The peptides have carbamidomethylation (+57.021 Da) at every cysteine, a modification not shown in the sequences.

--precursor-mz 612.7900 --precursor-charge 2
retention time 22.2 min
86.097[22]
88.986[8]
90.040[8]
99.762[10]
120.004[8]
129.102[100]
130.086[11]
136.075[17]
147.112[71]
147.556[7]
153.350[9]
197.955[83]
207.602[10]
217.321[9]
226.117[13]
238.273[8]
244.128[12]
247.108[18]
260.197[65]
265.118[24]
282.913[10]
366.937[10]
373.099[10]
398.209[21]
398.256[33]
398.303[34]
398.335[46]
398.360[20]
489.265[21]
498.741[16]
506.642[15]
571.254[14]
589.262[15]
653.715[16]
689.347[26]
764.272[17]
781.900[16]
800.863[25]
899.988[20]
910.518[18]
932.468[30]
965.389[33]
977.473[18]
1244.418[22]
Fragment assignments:
- y1, 147.112
- y2, 260.197
- y4, 489.265
- y6, 689.347
- y8, 932.468
- b8, 965.389
- y1-18, 129.102
- y1-17, 130.086
- b5-18, 589.262
- a2, 265.118
- Imm-L/I, 86.097
- Imm-Y, 136.075
Best match: EYDKAENDLK
Chance of being right: 99%
Elemental formula: C52H81N13O21
Precursor mass error: -1.3 ppm
Bond coverage: 5 of 9
Observed mass: 1223.565 Da
Order taken from the database: E1-Y2, D3-K4, A5-E6, N7-D8

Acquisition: Sample origin: Schistosoma mansoni. Proteolytic enzyme: trypsin. The mass spectrometer used for acquisition was Q Exactive HF.